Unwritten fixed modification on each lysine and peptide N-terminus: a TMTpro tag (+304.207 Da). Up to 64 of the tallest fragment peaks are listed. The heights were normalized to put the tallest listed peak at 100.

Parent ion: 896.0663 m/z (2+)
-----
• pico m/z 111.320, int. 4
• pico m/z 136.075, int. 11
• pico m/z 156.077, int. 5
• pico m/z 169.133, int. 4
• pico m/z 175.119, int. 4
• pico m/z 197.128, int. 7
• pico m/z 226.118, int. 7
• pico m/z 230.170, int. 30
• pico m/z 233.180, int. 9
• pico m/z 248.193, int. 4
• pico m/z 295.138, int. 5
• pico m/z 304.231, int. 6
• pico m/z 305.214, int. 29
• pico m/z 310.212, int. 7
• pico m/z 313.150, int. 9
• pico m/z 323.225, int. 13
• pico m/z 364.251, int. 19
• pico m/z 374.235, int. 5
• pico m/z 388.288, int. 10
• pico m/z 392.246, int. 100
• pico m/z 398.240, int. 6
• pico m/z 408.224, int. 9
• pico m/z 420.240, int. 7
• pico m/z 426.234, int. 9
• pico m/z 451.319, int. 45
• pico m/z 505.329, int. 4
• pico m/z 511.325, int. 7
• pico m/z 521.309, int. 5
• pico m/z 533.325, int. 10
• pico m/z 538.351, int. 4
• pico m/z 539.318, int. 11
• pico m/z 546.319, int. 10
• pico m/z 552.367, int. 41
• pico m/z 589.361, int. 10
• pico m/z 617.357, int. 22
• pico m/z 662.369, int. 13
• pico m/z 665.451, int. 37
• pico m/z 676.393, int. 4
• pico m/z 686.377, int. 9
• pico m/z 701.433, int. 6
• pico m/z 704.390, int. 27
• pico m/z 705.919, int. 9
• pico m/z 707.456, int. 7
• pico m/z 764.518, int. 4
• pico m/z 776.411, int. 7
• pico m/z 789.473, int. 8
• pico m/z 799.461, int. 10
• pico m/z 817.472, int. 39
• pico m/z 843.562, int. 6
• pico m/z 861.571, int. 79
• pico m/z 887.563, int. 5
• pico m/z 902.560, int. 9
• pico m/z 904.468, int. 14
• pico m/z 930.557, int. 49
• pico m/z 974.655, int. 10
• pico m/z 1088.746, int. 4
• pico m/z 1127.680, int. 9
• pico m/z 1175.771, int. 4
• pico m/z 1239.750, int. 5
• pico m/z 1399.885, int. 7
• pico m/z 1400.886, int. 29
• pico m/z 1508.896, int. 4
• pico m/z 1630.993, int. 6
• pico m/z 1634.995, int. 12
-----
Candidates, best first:
1. SPGASLLPVLTK (99%)
PTMs: only the fixed ones
Share of listed intensity explained: 69%
Backbone bonds with an ion: 10 of 11
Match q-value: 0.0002
Source protein: Triokinase/FMN cyclase (Tkfc, Q8VC30)
Taxon: Mus musculus
Observed mass: 1790.118 Da
Order not fixed by the main ion series: P2-G3
Identified fragments:
* 169.133 = int(PV-28)
* 197.128 = int(PV)
* 226.118 = int(PGA)
* 305.214 = intact tag
* 310.212 = int(LPV)
* 313.150 = int(PGAS)
* 364.251 = a1
* 392.246 = b1
* 426.234 = int(PGASL)
* 451.319 = y1
* 539.318 = int(PGASLL)
* 546.319 = b3
* 552.367 = y2
* 589.361 = a4
* 617.357 = b4
* 665.451 = y3
* 676.393 = a5
* 686.377 = b5-18
* 704.390 = b5
* 764.518 = y4
* 789.473 = a6
* 799.461 = b6-18
* 817.472 = b6
* 843.562 = y5-18
* 861.571 = y5
* 902.560 = a7
* 930.557 = b7
* 974.655 = y6
* 1239.750 = b10
* 1399.885 = y11

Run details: Biological source: Mus musculus. Experimental condition: strain: C57BL/6J; genotype: wild type; mixed in run: ages 6, 15, 24 and 30 months. Enzymatic digestion was performed using trypsin. What were the spectra measured on? Orbitrap Fusion Lumos.